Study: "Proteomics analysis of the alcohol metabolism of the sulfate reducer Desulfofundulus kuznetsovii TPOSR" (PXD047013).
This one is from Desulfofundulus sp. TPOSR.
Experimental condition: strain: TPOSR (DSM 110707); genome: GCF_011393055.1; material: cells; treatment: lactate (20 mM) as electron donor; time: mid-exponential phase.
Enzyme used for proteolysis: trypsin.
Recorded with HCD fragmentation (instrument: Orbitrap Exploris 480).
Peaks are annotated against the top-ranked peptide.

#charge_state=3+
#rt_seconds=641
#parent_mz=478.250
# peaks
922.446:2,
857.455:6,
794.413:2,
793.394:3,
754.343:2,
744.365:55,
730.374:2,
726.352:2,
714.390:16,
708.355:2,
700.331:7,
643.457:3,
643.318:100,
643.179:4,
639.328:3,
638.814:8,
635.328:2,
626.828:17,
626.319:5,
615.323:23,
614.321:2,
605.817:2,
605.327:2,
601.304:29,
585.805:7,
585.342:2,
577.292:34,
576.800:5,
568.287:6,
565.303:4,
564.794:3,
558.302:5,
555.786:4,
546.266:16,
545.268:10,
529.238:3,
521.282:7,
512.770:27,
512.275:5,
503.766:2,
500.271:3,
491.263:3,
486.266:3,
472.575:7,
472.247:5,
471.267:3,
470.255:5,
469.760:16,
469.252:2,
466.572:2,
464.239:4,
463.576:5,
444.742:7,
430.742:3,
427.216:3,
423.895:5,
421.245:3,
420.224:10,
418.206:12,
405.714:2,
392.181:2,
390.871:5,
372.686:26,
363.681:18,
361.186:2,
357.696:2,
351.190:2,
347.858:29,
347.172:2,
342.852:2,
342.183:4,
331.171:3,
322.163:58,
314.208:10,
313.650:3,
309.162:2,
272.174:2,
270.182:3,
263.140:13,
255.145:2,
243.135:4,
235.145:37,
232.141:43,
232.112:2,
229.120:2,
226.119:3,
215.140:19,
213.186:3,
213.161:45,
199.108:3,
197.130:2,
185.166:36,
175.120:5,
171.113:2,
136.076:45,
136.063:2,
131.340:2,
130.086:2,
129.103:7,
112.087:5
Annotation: {"R-NH3 immonium": 112.087, "Y immonium": 136.076, "y1+": 175.120, "y2+": 232.141, "a2+": 235.145, "b2+": 263.140, "y6-H2O++": 342.183, "y3+": 347.172, "y9+++": 347.858, "y6++": 351.190, "y10+++": 390.871, "b3+": 392.181, "y11+++": 423.895, "b7++": 444.742, "y8-NH3++": 464.239, "p-H2O+++": 472.247, "p-NH3+++": 472.575, "y9-H2O++": 512.275, "y9-NH3++": 512.770, "y9++": 521.282, "y5+": 545.268, "y10-H2O++": 576.800, "y10-NH3++": 577.292, "y10++": 585.805, "b10++": 601.304, "y11-NH3++": 626.828}
Proposed sequence: YVEPSRRPTDGR
Match confidence: 99%
Chemical formula: C60H97N21O20
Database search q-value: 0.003
Measured neutral mass: 1431.728 Da